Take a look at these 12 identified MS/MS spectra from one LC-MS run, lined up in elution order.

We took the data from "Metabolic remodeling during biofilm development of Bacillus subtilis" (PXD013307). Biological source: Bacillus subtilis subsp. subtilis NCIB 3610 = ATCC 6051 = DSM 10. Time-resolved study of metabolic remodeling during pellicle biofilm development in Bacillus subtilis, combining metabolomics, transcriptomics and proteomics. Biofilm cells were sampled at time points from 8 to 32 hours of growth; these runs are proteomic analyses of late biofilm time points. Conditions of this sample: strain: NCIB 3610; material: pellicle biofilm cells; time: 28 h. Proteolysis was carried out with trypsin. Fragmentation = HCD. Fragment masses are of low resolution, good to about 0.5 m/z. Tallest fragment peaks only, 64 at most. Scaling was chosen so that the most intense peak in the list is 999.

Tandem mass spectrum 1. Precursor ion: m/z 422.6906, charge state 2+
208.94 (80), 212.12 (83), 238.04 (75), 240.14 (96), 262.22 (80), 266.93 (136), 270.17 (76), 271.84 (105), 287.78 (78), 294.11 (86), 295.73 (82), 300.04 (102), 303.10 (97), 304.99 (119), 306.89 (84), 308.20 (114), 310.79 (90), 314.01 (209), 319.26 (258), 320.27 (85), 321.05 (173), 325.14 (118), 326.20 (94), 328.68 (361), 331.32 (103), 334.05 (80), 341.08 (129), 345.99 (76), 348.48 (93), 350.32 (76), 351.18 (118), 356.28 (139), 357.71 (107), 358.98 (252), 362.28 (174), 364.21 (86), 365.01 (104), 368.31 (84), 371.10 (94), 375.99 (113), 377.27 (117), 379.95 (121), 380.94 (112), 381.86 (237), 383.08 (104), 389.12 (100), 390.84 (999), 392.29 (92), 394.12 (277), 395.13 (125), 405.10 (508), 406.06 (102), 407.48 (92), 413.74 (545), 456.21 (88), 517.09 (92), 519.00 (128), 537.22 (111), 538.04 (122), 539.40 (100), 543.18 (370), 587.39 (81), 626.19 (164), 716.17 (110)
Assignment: GPM(ox)SHGSR
Est. probability: 0.99
Peaks accounted for:
* 262.22 = y2
* 319.26 = y3
* 345.99 = y6(2+)
* 371.10 = b4-H2O
* 389.12 = b4
* 413.74 = parent-H2O(2+)
* 456.21 = y4
* 543.18 = y5

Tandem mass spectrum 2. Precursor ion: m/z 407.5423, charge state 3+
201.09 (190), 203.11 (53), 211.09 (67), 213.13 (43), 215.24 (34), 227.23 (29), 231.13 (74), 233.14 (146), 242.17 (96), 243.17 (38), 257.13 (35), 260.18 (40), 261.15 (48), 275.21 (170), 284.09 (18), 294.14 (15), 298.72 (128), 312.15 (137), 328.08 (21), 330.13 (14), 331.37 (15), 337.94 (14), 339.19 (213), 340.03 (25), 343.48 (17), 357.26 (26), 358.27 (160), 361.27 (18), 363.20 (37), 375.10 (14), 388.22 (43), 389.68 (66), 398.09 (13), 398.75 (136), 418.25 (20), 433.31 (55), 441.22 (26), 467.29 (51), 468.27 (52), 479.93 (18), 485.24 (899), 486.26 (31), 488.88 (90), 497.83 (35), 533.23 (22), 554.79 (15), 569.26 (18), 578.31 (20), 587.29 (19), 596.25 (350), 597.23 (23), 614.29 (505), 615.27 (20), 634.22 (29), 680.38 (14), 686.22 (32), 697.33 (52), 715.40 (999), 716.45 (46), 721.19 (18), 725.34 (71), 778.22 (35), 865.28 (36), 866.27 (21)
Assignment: LLESGSTDRDK
Est. probability: 0.90
Peaks accounted for:
* 227.23 = b2
* 339.19 = b3-NH3
* 389.68 = y7(2+)
* 433.31 = y8(2+)
* 488.88 = y9-H2O(2+)
* 497.83 = y9(2+)
* 533.23 = y4
* 634.22 = y5
* 865.28 = y8
* 866.27 = y8 13C

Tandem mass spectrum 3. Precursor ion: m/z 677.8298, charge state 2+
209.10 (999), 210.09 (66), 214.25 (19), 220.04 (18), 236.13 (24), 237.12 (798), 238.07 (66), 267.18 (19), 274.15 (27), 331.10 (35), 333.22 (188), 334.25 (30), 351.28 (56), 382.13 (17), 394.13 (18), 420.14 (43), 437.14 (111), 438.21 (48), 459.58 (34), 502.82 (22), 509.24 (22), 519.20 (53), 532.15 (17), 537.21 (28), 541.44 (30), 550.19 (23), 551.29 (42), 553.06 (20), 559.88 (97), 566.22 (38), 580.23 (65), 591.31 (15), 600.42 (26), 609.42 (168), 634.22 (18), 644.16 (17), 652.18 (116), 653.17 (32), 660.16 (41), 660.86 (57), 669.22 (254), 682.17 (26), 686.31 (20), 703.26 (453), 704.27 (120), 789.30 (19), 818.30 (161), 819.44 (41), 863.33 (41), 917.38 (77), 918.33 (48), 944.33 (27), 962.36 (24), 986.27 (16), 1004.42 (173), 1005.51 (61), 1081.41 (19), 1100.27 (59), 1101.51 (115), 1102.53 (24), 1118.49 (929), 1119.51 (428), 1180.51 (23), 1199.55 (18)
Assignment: HVNSVDHEYVR
Est. probability: 0.99
Peaks accounted for:
* 209.10 = a2
* 237.12 = b2
* 274.15 = y2
* 333.22 = b3-H2O
* 437.14 = y3
* 502.82 = y8(2+)
* 509.24 = a5
* 519.20 = b5-H2O
* 537.21 = b5
* 559.88 = y9(2+)
* 566.22 = y4
* 609.42 = y10(2+)
* 634.22 = b6-H2O
* 652.18 = b6
* 653.17 = b6 13C
* 686.31 = y5-NH3
* 703.26 = y5
* 704.27 = y5 13C
* 789.30 = b7
* 818.30 = y6
* 819.44 = y6 13C
* 917.38 = y7
* 918.33 = b8
* 1004.42 = y8
* 1005.51 = y8 13C
* 1081.41 = b9
* 1101.51 = y9-NH3
* 1102.53 = y9-NH3 13C
* 1118.49 = y9
* 1119.51 = y9 13C
* 1180.51 = b10
* 1199.55 = y10-H2O

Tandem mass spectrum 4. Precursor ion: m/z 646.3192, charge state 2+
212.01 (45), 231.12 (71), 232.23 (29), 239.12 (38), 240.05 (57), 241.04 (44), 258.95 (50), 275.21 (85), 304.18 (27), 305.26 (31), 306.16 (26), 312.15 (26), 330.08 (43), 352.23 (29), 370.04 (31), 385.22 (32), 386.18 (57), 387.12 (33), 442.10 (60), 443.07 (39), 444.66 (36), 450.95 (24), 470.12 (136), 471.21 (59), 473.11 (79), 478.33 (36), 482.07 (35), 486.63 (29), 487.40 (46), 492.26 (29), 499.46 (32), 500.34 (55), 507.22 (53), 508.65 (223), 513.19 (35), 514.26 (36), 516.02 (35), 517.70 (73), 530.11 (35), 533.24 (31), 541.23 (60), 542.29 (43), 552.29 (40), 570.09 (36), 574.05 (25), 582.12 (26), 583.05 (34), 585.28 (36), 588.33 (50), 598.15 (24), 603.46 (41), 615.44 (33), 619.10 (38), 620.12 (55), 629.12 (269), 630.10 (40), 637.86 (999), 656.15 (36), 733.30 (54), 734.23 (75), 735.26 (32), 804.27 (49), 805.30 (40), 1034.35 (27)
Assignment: (pyro)-QFATGANSEQKK
Est. probability: 0.98
Peaks accounted for:
* 231.12 = a2
* 258.95 = b2
* 275.21 = y2
* 312.15 = b3-H2O
* 330.08 = b3
* 385.22 = y3-H2O
* 386.18 = y3-NH3
* 470.12 = b5-H2O
* 508.65 = y10-H2O(2+) or y10-NH3(2+)
* 514.26 = y4-H2O
* 541.23 = b6-H2O
* 656.15 = b7-NH3
* 733.30 = y6
* 804.27 = y7

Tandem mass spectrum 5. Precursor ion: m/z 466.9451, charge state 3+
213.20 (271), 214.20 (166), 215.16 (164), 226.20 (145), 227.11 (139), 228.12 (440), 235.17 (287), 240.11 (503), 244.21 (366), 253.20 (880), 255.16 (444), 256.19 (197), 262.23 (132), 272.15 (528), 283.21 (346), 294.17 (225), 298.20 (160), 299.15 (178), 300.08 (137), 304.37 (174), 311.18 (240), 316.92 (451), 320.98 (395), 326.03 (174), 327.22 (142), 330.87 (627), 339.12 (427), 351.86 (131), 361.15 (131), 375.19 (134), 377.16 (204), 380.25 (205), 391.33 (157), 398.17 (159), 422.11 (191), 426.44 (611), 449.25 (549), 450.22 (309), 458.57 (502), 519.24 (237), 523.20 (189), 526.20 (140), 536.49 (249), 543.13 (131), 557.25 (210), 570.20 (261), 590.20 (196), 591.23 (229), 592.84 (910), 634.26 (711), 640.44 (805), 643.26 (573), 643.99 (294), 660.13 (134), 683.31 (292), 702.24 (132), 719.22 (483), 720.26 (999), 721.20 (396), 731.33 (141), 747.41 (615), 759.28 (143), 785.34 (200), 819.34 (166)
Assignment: RTPAPHVPPVTVK
Est. probability: 0.90
Peaks accounted for:
* 228.12 = y2-H2O
* 262.23 = b5(2+)
* 320.98 = y6(2+)
* 330.87 = b6(2+)
* 380.25 = b7(2+)
* 426.44 = b4
* 523.20 = b5 or y10(2+)
* 640.44 = y6
* 759.28 = b7

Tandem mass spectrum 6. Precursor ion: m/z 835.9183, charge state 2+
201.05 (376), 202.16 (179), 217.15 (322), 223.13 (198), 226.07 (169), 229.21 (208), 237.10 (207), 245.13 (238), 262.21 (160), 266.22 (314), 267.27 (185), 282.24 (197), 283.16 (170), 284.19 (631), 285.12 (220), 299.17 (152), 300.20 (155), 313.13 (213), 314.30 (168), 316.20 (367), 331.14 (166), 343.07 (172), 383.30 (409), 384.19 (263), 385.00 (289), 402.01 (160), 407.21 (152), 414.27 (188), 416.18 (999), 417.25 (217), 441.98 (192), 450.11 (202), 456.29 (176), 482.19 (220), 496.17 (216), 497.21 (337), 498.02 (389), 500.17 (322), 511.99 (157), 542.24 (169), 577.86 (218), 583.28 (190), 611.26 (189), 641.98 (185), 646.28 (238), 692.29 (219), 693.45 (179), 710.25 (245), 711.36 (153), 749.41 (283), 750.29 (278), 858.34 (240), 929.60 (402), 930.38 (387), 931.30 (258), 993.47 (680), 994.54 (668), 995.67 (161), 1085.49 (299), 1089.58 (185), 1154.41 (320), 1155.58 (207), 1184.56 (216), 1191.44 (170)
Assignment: SLDTTC(cam)PM(ox)GPVLVHK
Est. probability: 0.99
Peaks accounted for:
* 201.05 = b2
* 266.22 = y2-H2O
* 284.19 = y2
* 316.20 = b3
* 383.30 = y3
* 496.17 = y4
* 497.21 = y9(2+)
* 500.17 = b5-H2O
* 692.29 = y6
* 749.41 = y7
* 993.47 = y9

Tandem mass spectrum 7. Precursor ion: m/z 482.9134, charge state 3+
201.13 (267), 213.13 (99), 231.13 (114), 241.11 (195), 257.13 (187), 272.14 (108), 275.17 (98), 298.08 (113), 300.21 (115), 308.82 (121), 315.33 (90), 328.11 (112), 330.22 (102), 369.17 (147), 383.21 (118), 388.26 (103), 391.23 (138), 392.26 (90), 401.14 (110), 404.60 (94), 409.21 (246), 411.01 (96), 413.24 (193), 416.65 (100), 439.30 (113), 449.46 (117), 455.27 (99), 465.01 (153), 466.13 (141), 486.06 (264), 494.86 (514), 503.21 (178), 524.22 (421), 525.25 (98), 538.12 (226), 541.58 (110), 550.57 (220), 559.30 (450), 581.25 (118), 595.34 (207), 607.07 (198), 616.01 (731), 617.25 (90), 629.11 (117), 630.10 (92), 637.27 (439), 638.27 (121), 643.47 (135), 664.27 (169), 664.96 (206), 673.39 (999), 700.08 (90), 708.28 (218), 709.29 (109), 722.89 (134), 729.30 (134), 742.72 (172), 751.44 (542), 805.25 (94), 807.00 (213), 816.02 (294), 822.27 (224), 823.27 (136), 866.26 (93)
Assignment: QEC(cam)NDALLDLKK
Est. probability: 0.99
Peaks accounted for:
* 241.11 = b2-NH3
* 275.17 = y2
* 388.26 = y3
* 401.14 = b3-NH3 or y7(2+)
* 503.21 = y4
* 595.34 = y10(2+)

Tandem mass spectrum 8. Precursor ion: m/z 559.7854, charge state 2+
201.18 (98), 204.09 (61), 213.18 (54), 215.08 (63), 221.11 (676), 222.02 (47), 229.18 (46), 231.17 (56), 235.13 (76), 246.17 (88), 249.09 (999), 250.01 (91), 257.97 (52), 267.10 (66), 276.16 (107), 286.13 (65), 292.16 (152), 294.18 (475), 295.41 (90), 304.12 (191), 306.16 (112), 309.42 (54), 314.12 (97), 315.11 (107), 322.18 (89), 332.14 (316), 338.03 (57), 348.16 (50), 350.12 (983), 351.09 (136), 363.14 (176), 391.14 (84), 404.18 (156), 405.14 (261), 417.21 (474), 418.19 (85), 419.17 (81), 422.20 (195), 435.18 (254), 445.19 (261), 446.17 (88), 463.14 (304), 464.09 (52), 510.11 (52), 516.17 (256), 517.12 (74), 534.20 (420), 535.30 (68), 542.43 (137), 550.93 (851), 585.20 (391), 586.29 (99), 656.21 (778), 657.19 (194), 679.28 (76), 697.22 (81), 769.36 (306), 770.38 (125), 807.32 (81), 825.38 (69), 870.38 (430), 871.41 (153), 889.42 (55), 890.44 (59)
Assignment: (pyro)-QHTIAYQFK
Est. probability: 0.99
Peaks accounted for:
* 221.11 = a2
* 231.17 = b2-H2O
* 249.09 = b2
* 276.16 = y2-H2O
* 294.18 = y2
* 322.18 = a3
* 332.14 = b3-H2O
* 350.12 = b3
* 351.09 = b3 13C
* 404.18 = y3-H2O
* 405.14 = y3-NH3
* 422.20 = y3
* 435.18 = a4
* 445.19 = b4-H2O
* 463.14 = b4
* 464.09 = b4 13C
* 516.17 = b5-H2O
* 534.20 = b5
* 535.30 = b5 13C
* 550.93 = parent-H2O(2+)
* 585.20 = y4
* 586.29 = y4 13C
* 656.21 = y5
* 657.19 = y5 13C
* 679.28 = b6-H2O
* 697.22 = b6
* 769.36 = y6
* 770.38 = y6 13C
* 807.32 = b7-H2O
* 825.38 = b7
* 870.38 = y7
* 871.41 = y7 13C

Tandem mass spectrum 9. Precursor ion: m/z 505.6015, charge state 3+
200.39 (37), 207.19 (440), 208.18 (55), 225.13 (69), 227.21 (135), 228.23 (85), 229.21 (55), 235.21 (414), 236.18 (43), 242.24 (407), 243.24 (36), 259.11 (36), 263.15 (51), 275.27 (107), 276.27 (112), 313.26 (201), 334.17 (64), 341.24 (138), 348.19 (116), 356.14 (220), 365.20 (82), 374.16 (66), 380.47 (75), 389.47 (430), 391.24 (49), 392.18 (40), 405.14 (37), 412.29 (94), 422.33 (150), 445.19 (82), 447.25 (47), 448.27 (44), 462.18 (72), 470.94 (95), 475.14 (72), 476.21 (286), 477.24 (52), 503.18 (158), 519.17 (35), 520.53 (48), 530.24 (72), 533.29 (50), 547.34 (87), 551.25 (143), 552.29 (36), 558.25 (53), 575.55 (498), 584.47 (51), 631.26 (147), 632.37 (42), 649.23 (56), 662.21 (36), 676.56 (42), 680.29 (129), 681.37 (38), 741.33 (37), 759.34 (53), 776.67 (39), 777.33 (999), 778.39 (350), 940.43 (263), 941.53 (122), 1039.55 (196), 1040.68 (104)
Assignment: YALQVYPEEFKK
Est. probability: 0.99
Peaks accounted for:
* 207.19 = a2
* 235.21 = b2
* 275.27 = y2
* 276.27 = y4(2+)
* 348.19 = b3
* 389.47 = y6(2+)
* 422.33 = y3
* 470.94 = y7(2+)
* 476.21 = b4
* 477.24 = b4 13C
* 520.53 = y8(2+)
* 533.29 = y4-H2O
* 547.34 = b9(2+) or a5
* 551.25 = y4
* 552.29 = y4 13C
* 558.25 = b5-NH3
* 575.55 = b5 or y9-H2O(2+)
* 584.47 = y9(2+)
* 680.29 = y5
* 681.37 = y5 13C
* 777.33 = y6
* 778.39 = y6 13C
* 940.43 = y7
* 941.53 = y7 13C
* 1039.55 = y8
* 1040.68 = y8 13C

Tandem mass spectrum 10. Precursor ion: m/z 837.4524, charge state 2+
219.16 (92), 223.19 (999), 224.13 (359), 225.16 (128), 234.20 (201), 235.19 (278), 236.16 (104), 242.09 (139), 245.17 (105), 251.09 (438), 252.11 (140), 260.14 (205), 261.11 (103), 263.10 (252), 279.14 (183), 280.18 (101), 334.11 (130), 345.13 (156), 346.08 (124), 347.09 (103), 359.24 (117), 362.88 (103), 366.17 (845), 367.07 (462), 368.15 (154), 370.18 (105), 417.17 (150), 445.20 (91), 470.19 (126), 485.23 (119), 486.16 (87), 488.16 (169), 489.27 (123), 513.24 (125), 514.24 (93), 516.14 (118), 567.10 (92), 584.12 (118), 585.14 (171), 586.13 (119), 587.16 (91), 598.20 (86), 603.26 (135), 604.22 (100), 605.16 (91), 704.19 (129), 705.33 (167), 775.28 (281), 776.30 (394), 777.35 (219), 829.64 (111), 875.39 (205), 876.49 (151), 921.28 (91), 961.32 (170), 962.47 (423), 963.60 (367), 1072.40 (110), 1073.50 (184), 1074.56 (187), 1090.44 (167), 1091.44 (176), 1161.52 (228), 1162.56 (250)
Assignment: KLQLDGVSLDELESK
Est. probability: 0.90
Peaks accounted for:
* 234.20 = y2
* 242.09 = b2
* 345.13 = y3-H2O
* 370.18 = b3
* 598.20 = b5

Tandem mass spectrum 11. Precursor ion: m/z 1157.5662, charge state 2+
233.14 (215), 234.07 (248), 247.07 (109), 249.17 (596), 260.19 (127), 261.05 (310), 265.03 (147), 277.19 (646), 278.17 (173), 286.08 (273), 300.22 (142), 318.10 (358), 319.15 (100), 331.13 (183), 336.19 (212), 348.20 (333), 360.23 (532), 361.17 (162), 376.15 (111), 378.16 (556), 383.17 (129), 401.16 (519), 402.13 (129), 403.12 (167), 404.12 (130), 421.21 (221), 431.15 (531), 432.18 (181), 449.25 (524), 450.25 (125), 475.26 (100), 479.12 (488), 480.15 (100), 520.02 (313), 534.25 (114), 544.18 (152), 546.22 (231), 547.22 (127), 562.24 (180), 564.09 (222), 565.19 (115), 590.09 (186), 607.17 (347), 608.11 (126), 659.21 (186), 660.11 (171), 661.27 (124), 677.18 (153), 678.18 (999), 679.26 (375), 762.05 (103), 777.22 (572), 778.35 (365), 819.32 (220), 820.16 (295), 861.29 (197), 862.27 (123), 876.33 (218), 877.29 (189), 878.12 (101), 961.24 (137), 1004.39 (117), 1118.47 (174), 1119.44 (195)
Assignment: IYTALDPYMQNQVVAQMNSK
Est. probability: 0.99
Peaks accounted for:
* 234.07 = y2
* 249.17 = a2
* 277.19 = b2
* 348.20 = y3
* 360.23 = b3-H2O
* 361.17 = b3-H2O 13C
* 378.16 = b3
* 421.21 = a4
* 431.15 = b4-H2O
* 432.18 = b4-H2O 13C
* 449.25 = b4
* 450.25 = b4 13C
* 479.12 = y4
* 480.15 = y4 13C
* 534.25 = a5
* 544.18 = b5-H2O
* 562.24 = b5
* 590.09 = y5-NH3
* 607.17 = y5
* 608.11 = y5 13C
* 659.21 = b6-H2O
* 677.18 = b6
* 678.18 = y6
* 679.26 = y6 13C
* 777.22 = y7
* 778.35 = y7 13C
* 819.32 = y14(2+)
* 876.33 = y8
* 1004.39 = y9
* 1118.47 = y10

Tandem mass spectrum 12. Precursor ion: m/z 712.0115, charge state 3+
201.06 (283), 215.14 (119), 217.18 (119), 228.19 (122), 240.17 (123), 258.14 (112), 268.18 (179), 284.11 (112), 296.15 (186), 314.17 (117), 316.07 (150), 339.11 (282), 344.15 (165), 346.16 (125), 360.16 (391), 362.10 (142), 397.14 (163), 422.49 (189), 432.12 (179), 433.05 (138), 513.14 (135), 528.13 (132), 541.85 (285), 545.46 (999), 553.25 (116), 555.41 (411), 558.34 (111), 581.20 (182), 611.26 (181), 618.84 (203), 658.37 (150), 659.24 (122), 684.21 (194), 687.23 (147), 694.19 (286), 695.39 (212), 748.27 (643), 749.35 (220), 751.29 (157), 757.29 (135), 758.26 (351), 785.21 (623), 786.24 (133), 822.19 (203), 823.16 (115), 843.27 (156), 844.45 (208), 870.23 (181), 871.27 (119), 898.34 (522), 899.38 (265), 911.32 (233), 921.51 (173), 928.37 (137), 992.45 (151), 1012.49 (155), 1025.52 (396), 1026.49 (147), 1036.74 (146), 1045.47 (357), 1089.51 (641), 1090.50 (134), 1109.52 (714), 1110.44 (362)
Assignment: HGFAEWGLFPGIAEM(ox)DGKR
Est. probability: 0.99
Peaks accounted for:
* 314.17 = a3
* 360.16 = y3
* 545.46 = y10(2+)
* 618.84 = y11(2+)
* 751.29 = y6
* 757.29 = b14(2+) or a7
* 785.21 = b7
* 786.24 = b7 13C
* 822.19 = y7
* 823.16 = y7 13C
* 898.34 = b8
* 899.38 = b8 13C
* 992.45 = y9
* 1045.47 = b9
* 1089.51 = y10
* 1090.50 = y10 13C